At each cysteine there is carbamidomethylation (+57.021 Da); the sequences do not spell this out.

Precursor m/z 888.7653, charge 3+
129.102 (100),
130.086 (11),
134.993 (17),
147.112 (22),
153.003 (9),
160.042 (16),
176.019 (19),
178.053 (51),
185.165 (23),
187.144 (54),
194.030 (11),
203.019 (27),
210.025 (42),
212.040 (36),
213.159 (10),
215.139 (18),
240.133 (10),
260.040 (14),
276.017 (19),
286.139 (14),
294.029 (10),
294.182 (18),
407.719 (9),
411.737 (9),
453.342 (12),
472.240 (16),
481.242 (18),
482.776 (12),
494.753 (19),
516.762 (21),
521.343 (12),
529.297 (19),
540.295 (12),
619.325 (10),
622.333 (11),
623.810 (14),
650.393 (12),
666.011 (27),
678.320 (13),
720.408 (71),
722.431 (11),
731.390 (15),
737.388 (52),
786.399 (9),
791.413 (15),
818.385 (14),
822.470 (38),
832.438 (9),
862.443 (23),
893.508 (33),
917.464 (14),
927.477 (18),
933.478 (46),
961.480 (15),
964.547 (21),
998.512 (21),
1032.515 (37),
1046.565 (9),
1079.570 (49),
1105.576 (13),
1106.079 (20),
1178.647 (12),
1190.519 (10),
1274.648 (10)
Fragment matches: y_1 +K = 147.112, y_5 = 678.320, y_6 +L = 791.413, y_7 +A = 862.443, y_8 +A = 933.478, y_9 +L = 1046.565, y_11 +NN = 1274.648, b_2 +VL = 213.159, b_6 = 619.325, b_11 = 1190.519, y_1-H2O = 129.102, y_1-NH3 = 130.086, a_2 = 185.165
Top candidate: VLGPDHPDCAQSLNNLAALCNEKK
Confidence in the match: 90%
Formula: C111H182N34O38S2 | Precursor mass error: -2.1 ppm | Cleavages seen: 10 of 23 | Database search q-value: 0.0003 | Source protein: Nephrocystin-3 (Nphp3, Q7TNH6) | Taxon: Mus musculus

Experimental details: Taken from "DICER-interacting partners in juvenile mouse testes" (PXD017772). Taxonomy: Mus musculus. Sample conditions: material: testis lysate; time: 17-18 days postpartum; treatment: anti-DICER immunoprecipitation; extract: immunoprecipitate, on-bead trypsin digest. Cleavage enzyme: trypsin. Note that the data were acquired on Q Exactive HF-X with HCD fragmentation.